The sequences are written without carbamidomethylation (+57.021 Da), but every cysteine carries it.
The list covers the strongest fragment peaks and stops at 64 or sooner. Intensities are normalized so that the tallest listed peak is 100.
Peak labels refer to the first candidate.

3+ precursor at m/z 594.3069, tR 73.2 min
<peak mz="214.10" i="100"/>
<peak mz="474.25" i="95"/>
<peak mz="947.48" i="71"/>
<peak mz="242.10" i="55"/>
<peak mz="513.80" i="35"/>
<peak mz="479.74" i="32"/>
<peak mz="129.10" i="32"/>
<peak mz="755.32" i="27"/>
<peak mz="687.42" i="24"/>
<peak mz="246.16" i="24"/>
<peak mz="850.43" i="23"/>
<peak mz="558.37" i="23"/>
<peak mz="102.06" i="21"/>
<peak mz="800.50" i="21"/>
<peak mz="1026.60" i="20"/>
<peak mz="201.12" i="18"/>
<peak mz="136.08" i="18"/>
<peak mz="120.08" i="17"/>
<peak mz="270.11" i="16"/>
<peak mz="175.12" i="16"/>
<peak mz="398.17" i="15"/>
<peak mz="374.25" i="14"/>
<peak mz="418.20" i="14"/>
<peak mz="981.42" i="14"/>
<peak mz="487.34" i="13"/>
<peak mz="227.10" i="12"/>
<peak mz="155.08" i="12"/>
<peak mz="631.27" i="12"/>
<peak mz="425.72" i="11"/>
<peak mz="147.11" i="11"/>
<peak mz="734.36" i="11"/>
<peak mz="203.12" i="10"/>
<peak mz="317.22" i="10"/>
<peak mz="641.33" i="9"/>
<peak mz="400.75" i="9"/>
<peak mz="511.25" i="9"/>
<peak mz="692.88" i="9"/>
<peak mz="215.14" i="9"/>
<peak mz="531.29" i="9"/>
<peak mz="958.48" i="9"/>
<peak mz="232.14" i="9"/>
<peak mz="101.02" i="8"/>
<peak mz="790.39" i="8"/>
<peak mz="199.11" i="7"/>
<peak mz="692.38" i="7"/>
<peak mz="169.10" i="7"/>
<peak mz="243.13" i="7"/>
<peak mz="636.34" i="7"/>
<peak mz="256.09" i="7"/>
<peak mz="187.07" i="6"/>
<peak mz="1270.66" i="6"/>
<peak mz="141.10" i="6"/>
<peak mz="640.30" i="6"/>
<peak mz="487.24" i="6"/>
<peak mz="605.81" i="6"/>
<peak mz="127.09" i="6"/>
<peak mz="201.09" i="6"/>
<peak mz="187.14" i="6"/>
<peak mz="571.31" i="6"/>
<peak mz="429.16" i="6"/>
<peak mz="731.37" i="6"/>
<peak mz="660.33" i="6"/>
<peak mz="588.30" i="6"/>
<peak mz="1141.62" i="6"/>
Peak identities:
Imm-E	102.06
a2	127.09
b2	155.08
y1	175.12
y2	246.16
b3	270.11
y3	374.25
b5	398.17
y7 2+	400.75
y4	487.34
b6	511.25
y9 2+	513.80
y5	558.37
y10 2+	571.31
p-H2O 3+	588.30
b7	640.30
y6	687.42
y12 2+	692.38
y12 2+ isotope	692.88
b8	755.32
y7	800.50
b10	981.42
y9	1026.60
y10	1141.62
y11	1270.66
Top candidate: PGDGAIEDPELEAIKAR
Conf.: 0.99
Molecular formula: C76H125N21O28; Precursor error: -0.8 ppm; Matched intensity: 34%; Bond coverage: 13 of 16; Protein's organism: Homo sapiens; Precursor neutral mass: 1779.899 Da; Stretches of unproven order: P1-G2, G4-A5, P9-E10

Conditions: Species of origin: Homo sapiens. Experimental condition: strain: K562; material: nuclear fraction; extract: total protein; method: nanoLC-MS/MS Q Exactive Plus, data-dependent. The data were collected using HCD fragmentation.